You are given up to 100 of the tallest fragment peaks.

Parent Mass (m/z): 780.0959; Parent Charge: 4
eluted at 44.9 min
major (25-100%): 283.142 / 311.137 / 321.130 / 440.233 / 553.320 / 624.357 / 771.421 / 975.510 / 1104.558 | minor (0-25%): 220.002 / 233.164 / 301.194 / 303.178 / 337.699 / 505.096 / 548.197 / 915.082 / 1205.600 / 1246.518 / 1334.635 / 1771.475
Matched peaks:
303.178,y2+ +QR
440.233,y3+ +H
553.320,y4+ +L
624.357,y5+ +A
771.421,y6+ +F
975.510,y8+ +GF
1104.558,y9+ +E
1205.600,y10+ +T
1334.635,y11+ +E
311.137,b2+ +YF
1246.518,b10+
283.142,a2+
Plausible peptides:
1. YFLEM(+15.99)SDTKDM(+15.99)NEFETEGFFALHQR: very likely, 90%
Elemental formula: C138H197N33O46S2
Mass error: +0.4 ppm
Source protein: Protein kinase C theta type (PRKCQ, Q04759)
Location: 121-145
Observed mass: 3116.354 Da
Residues whose order the peaks leave open: Y1-F2, L3-D10, M11-F14, G18-F19, Q24-R25

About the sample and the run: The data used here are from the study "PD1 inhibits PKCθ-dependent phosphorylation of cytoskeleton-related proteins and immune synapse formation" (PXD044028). Biological source: Homo sapiens. Conditions of this sample: material: primary CD4 T cells; extract: anti-PKCθ immunoprecipitation. Digest: trypsin.